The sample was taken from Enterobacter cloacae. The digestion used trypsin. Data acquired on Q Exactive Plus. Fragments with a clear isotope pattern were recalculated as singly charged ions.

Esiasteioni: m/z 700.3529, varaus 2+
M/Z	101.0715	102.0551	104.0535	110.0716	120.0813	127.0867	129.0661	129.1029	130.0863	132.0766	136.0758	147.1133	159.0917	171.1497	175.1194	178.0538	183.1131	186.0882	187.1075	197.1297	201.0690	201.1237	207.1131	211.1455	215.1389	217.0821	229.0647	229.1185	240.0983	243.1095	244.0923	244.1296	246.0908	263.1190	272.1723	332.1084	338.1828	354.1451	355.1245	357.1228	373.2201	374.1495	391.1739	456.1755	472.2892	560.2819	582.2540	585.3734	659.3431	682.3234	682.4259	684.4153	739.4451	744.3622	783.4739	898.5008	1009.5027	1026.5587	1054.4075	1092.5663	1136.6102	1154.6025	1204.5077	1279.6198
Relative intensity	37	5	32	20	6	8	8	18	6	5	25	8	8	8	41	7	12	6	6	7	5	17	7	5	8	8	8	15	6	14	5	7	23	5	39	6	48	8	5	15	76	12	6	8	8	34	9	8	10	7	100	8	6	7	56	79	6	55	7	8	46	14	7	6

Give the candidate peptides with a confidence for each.
MNQQDTPLVTPR (99%)

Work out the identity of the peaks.
175.1194: y1; 272.1723: y2; 373.2201: y3; 472.2892: y4; 585.3734: y5; 682.4259: y6; 783.4739: y7; 898.5008: y8; 1026.5587: y9; 246.0908: b2; 374.1495: b3; 1136.6102: y10-H2O; 229.0647: b2-NH3; 357.1228: b3-NH3; 183.1131: int(VT-H2O); 201.1237: int(VT); 211.1455: int(PL); 217.0821: int(DT); 243.1095: int(NQ); 244.0923: int(QD); 101.0715: immonium Q; 104.0535: immonium M

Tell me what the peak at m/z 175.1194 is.
You are looking at y1 at m/z 175.1194, which corresponds to the last residue (R), charge 1+.

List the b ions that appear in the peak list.
b2 and b3.

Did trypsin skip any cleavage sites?
The peptide contains none.